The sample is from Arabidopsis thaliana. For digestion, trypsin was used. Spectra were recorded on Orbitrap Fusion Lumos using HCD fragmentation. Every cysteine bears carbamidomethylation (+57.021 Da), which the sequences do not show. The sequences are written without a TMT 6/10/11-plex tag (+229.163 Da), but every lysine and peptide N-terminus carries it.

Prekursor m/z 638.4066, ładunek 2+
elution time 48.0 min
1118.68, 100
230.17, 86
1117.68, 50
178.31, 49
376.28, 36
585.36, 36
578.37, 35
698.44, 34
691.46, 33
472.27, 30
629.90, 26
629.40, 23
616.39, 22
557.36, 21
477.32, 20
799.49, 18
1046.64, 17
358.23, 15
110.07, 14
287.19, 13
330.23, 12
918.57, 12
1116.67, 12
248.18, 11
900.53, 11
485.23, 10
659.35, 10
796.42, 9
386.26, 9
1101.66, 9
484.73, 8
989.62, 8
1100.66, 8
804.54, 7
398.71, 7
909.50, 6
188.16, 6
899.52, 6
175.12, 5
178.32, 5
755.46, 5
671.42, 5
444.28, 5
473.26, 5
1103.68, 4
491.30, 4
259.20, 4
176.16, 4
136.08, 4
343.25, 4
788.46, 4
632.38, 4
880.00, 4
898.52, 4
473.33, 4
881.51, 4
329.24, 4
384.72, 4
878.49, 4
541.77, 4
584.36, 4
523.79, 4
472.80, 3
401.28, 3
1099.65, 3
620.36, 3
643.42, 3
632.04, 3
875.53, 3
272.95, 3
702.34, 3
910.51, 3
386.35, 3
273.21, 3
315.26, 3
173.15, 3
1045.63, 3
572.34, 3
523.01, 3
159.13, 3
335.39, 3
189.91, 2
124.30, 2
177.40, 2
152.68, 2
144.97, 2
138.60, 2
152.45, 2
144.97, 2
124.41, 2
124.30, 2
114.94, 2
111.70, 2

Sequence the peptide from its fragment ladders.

Taking the precursor at m/z 638.4066 with its charge of 2+, we get a neutral mass of 1274.799 Da.

For the y series, read from the C-terminus and start from water plus a proton (19.018):
y1 376.28: +357.26 = K(+229.16)
y2 477.32: +101.04 = T
y3 578.37: +101.05 = T
y4 691.46: +113.09 = L/I
y5 804.54: +113.08 = L/I
y7 989.62: +185.08 = a gap that fits A + N, or G + Q (order open)
Step from the last y ion to MH+: 286.19 = G with the terminal +229.16

Start at 1.007 (a proton) and follow the b series from the N-terminus:
b1 287.19: +286.18 = G with the terminal +229.16
b2 358.23: +71.04 = A
b3 472.27: +114.04 = N
b4 585.36: +113.09 = L/I
b5 698.44: +113.08 = L/I
b6 799.49: +101.05 = T
b7 900.53: +101.04 = T
Final b -> MH+ less water: 357.27 = K(+229.16)

We match the spectrum to GANILTTK, calculated mass 1274.796 Da. Note that the steps do not separate L from I.

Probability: 99%
Peak assignments:
| m/z | ion |
|---|---|
| 376.28 | y1 |
| 477.32 | y2 |
| 578.37 | y3 |
| 691.46 | y4 |
| 804.54 | y5 |
| 989.62 | y7 |
| 287.19 | b1 |
| 358.23 | b2 |
| 472.27 | b3 |
| 585.36 | b4 |
| 698.44 | b5 |
| 799.49 | b6 |
| 900.53 | b7 |
| 259.20 | a1 |
| 330.23 | a2 |
| 444.28 | a3 |
| 557.36 | a4 |
| 629.40 | prec-H2O++ |
| 629.90 | prec-NH3++ |
| 230.17 | cleaved tag |